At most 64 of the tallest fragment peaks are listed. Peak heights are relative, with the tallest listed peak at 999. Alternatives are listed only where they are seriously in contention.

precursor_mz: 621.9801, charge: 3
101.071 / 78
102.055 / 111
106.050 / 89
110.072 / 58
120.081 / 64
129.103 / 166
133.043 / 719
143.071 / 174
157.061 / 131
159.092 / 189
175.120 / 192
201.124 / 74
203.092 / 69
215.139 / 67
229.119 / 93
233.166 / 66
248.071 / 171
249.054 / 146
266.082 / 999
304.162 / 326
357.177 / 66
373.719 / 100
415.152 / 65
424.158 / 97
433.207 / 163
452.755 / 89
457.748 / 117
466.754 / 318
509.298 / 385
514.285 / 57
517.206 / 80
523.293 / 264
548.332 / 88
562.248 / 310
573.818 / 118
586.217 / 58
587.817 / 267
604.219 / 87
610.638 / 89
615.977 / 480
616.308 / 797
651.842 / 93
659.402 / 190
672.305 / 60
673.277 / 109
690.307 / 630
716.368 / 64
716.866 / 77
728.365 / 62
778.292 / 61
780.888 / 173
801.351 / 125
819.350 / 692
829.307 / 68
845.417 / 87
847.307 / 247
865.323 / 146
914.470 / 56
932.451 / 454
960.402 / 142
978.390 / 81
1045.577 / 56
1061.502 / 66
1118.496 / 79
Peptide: LFRGGKSGELEQEEER
Posterior probability: 0.99
Modifications: none; Monoisotopic mass: 1862.9123 Da; Precursor error: +3.3 ppm; Bond coverage: 9 of 15; From protein: Chromogranin-A (CHGA, P10645); Order taken from the database: L1-K6, G8-E9
Marked peaks:
  175.120 y1+
  304.162 y2+
  433.207 y3+
  562.248 y4+
  690.307 y5+
  819.350 y6+
  1118.496 y9+
  659.402 b6+
  373.719 b7++
  466.754 b9++
  1045.577 b10+
  523.293 b10++
  587.817 b11++
  651.842 b12++
  716.368 b13++
  780.888 b14++
  845.417 b15++
  672.305 y5-H2O+
  673.277 y5-NH3+
  514.285 b5-NH3+
  457.748 b9-H2O++
  233.166 a2+
  615.977 precursor-H2O+++
  616.308 precursor-NH3+++
  101.071 imm(Q)
  102.055 imm(E)
  120.081 imm(F)
  716.866 b13++ M+1

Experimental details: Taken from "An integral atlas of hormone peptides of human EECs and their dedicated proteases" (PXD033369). Derived from Homo sapiens. The sample: genotype: wild type. Prep note: protease digestion skipped. The instrument used was Orbitrap Exploris 480.